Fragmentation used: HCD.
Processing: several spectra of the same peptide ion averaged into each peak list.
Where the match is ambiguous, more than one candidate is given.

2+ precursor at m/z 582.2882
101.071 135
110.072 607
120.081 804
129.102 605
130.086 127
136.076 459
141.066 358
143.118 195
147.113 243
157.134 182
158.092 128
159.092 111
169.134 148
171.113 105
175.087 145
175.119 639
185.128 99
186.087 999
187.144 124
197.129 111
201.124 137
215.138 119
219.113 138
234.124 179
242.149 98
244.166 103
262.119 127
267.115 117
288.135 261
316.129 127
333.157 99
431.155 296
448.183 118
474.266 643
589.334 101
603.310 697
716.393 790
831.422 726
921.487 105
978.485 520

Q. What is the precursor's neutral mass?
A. (m/z − 1.00728) × 2 = 1162.562 Da.

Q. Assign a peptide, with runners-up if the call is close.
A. (+14.02)-GNFDLEGLER (prob. 99%)

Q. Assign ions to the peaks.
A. immonium F (120.081), int. GL-CO (143.118), a2+ (158.092), int. GL (171.113), y1+ (175.119), b2+ (186.087), int. NF-CO (234.124), int. NF (262.119), b3-NH3+ (316.129), b3+ (333.157), b4-NH3+ (431.155), b4+ (448.183), y4+ (474.266), y5+ (603.310), y6+ (716.393), y7+ (831.422), y8+ (978.485)

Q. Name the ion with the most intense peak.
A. Assignment for m/z 186.087: b2+, i.e. the first 2 residues (GN), charge 1+.